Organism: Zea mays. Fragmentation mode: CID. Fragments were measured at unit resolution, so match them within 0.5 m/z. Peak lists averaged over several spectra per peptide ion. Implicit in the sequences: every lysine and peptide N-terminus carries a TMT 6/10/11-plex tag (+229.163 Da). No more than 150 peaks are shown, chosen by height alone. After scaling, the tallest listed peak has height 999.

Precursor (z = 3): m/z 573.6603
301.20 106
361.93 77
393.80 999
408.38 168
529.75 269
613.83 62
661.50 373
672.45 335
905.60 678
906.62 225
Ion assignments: 905.60 y6 | 661.50 y4 | 672.45 b10²⁺ | 529.75 b7²⁺ | 906.62 y6 isotope | 301.20 b3²⁺
Candidates, best first:
1) SHM(ox)NVPFTLAK (90%)
Modified residues: oxidation on M3
Calculated mass: 1717.9591 Da
Residues the ladder does not order: S1-M3, N4-V5, P6-F7, T8-A10